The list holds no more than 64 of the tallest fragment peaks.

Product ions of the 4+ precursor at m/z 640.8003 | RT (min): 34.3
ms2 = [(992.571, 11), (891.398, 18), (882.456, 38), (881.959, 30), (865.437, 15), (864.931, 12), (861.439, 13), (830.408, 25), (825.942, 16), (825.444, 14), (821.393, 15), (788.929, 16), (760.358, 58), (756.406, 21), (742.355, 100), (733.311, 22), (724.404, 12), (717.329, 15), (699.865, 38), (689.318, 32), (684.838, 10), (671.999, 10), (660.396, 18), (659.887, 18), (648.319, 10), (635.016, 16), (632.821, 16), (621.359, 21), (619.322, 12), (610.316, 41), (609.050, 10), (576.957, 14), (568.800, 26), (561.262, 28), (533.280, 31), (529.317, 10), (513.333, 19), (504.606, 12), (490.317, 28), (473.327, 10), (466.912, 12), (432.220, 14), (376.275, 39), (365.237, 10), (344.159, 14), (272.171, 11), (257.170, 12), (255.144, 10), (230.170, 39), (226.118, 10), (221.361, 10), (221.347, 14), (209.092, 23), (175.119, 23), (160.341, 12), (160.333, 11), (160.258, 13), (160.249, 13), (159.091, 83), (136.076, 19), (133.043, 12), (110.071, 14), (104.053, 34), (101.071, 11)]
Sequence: [TMT6plex]-IGEVHDGQATMDWMAQEQER [0.99]
Formula: C104[13C]4H167N30[15N]O37S2
Mass error: +1.4 ppm
Matched intensity: 44%
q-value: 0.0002
From protein: Elongation factor G (fusA, A0A6P1ZH09)
Position in protein: 40-59
Protein's organism: Oceanidesulfovibrio marinus
Neutral mass: 2559.172 Da
Ion assignments: 175.119: y1; 432.220: y3; 561.262: y4; 689.318: y5; 760.358: y6; 891.398: y7; 529.317: b3; 533.280: b8^2+; 568.800: b9^2+; 619.322: b10^2+; 684.838: b11^2+; 742.355: b12^2+; 610.316: b10-H2O^2+; 101.071: immonium Q; 104.053: immonium M; 110.071: immonium H; 159.091: immonium W; 230.170: tag ion

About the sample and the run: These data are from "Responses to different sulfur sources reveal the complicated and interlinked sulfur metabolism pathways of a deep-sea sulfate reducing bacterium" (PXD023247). Sample source (organism): Oceanidesulfovibrio marinus. Experimental condition: run type: fraction series; strain: CS1; material: cells. Digestion: trypsin. The fragmentation method was HCD, and the measurements were made on Q Exactive Plus.